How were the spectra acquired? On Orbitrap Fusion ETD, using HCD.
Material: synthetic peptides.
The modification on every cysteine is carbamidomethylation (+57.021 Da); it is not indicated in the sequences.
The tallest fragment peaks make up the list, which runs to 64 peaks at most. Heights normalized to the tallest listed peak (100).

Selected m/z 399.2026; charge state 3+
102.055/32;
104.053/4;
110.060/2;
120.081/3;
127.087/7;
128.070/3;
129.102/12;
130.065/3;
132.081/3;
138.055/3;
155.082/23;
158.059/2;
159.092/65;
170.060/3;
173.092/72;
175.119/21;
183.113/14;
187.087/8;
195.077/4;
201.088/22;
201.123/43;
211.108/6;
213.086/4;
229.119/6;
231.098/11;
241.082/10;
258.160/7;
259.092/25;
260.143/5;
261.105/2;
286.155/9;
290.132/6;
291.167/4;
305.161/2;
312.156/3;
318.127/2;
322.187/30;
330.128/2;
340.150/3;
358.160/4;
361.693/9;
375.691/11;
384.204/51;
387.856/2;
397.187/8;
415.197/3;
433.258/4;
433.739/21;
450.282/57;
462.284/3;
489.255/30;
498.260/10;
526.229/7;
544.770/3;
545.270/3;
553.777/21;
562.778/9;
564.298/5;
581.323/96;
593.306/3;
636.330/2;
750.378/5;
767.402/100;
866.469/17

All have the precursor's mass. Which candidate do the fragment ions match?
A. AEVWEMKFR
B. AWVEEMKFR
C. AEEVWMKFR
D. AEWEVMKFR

Result: C, AEEVWMKFR.

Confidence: 99%
Identified fragments: 102.055: immonium E | 104.053: immonium M | 120.081: immonium F | 159.092: immonium W | 173.092: a2 | 175.119: y1 | 201.088: b2 | 201.123: internal EV-CO | 211.108: internal EV-H2O | 229.119: internal EV | 231.098: internal EE-CO | 241.082: internal EE-H2O | 258.160: internal VW-CO | 259.092: internal EE | 260.143: internal MK | 286.155: internal VW | 290.132: internal WM-CO | 291.167: y4^2 | 305.161: y2-NH3 | 318.127: internal WM | 322.187: y2 | 330.128: b3 | 340.150: internal EEV-H2O | 358.160: internal EEV | 375.691: y5-NH3^2 | 384.204: y5^2 | 397.187: internal EVW-H2O | 415.197: internal EVW | 433.258: y3-NH3 | 433.739: y6^2 | 450.282: y3 | 489.255: y7-H2O^2 | 498.260: y7^2 | 553.777: y8-H2O^2 | 562.778: y8^2 | 564.298: y4-NH3 | 581.323: y4 | 750.378: y5-NH3 | 767.402: y5 | 866.469: y6